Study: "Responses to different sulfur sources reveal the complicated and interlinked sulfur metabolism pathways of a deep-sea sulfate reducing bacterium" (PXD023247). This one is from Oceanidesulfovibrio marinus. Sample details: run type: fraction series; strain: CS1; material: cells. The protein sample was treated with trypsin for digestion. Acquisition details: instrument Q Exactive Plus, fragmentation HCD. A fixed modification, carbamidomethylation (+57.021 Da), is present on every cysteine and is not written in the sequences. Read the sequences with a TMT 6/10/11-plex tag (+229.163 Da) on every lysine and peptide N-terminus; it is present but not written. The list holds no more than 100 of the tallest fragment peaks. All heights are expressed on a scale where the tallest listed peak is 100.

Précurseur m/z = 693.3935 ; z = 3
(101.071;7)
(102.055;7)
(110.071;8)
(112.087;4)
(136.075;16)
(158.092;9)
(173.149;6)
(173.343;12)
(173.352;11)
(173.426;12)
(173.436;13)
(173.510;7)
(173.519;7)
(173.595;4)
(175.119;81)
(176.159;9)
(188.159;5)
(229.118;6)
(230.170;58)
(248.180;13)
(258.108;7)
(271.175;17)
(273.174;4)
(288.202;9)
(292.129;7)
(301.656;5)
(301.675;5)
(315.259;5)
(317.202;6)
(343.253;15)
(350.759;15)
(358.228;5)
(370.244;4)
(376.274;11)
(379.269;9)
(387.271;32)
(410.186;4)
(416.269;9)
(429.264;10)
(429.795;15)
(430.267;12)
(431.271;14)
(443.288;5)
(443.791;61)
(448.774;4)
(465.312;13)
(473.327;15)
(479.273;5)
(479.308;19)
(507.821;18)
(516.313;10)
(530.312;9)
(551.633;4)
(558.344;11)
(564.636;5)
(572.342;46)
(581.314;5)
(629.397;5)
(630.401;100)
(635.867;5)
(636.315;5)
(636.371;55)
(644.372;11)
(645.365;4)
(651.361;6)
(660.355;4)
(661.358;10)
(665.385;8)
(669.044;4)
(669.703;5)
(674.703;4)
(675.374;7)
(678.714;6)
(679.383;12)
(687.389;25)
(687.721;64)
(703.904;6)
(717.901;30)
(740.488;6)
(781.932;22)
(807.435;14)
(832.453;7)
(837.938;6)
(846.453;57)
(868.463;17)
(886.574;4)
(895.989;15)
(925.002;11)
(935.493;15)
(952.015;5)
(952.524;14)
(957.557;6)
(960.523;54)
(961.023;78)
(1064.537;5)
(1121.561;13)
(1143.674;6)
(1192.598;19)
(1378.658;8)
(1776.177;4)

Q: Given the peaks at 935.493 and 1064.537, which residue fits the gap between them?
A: A gap of 129.044 fits glutamate (E), residue mass 129.043.

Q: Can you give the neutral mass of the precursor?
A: A neutral mass of 2077.159 Da follows from (m/z − 1.00728) × 3.

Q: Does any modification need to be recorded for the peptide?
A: None to report.

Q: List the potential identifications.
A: LKGEAGEQYQEVLR (99%)

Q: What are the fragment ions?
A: 101.07: immonium Q, 102.06: immonium E, 112.09: immonium R-NH3, 136.08: immonium Y, 158.09: y1-NH3, 175.12: y1, 229.12: internal EV, 230.17: intact tag, 258.11: internal EQ, 271.18: y2-NH3, 288.20: y2, 292.13: internal QY, 315.26: a1, 343.25: b1, 350.76: b2^2, 370.24: y3-NH3, 379.27: b3^2, 387.27: y3, 443.79: b4^2, 479.31: b5^2, 507.82: b6^2, 516.31: y4, 572.34: b7^2, 636.37: b8^2, 644.37: y5, 687.39: precursor-H2O^3, 687.72: precursor-NH3^3, 717.90: b9^2, 781.93: b10^2, 807.44: y6, 837.94: b11-NH3^2, 846.45: b11^2, 868.46: y13^2, 886.57: b4, 895.99: b12^2, 935.49: y7, 952.52: b13^2, 1064.54: y8, 1121.56: y9, 1143.67: b7, 1192.60: y10, 1378.66: y12

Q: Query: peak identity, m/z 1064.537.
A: Identity of m/z 1064.537: y8 - the last 8 residues (EQYQEVLR), charge 1+.

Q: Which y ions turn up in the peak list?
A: y1, y2, y3, y4, y5, y6, y7, y8, y9, y10, y12 and y13.

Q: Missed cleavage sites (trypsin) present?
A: Cleavage did not occur after K2; the total is 1.

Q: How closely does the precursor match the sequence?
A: Calculated m/z 693.3931 implies an error of +0.6 ppm.